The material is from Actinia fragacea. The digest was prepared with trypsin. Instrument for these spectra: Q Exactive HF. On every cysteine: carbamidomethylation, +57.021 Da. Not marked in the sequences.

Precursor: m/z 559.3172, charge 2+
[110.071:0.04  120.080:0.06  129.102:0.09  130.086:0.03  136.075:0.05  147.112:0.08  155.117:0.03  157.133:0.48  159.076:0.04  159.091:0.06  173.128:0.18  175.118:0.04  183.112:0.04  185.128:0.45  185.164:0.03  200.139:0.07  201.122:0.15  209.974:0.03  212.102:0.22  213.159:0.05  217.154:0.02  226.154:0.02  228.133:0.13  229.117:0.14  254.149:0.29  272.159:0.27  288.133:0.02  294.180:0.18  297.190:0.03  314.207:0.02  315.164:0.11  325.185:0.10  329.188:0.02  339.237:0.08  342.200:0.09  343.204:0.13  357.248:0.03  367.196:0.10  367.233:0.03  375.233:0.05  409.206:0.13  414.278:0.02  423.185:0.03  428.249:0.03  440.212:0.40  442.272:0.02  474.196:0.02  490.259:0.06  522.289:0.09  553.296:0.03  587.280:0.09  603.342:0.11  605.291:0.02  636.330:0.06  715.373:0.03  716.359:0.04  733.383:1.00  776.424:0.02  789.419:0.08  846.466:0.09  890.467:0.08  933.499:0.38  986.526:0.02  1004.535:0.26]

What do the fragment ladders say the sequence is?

Neutral mass 1116.620 Da (precursor m/z 559.3172, 2+).

The y ions, taken from the C-terminus, build up from water plus a proton (19.018):
y1 147.112: +128.094 = K
y2 294.180: +147.068 = F
y3 409.206: +115.026 = D
y4 522.289: +113.083 = L/I
y5 636.330: +114.041 = N
y6 733.383: +97.053 = P
y7 846.466: +113.083 = L/I
y8 933.499: +87.033 = S
y9 1004.535: +71.036 = A
Remainder from the last y ion to MH+: 113.09 = L/I

Reading the b ions from the N-terminus, with a proton (1.007) as the start:
b2 185.128: +184.121 = a gap consistent with A + L/I
b3 272.159: +87.031 = S

Match: IASLPNIDFK, calculated mass 1116.618 Da. Caveat: nothing in these steps tells L from I.

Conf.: very strong
Assigned peaks: 120.080: imm F, 129.102: y1-H2O, 130.086: y1-NH3, 147.112: y1, 157.133: a2, 159.076: int(AS), 173.128: int(SL-CO), 183.112: int(SL-H2O), 185.128: b2, 200.139: int(NI-CO), 201.122: int(SL), 212.102: int(PN), 228.133: int(NI), 229.117: int(ID), 254.149: b3-H2O, 272.159: b3, 294.180: y2, 325.185: int(LPN), 367.196: y6(2+), 367.233: b4-H2O, 409.206: y3, 440.212: int(PNID), 522.289: y4, 587.280: int(PNIDF), 636.330: y5, 715.373: y6-H2O, 716.359: y6-NH3, 733.383: y6, 846.466: y7, 933.499: y8, 986.526: y9-H2O, 1004.535: y9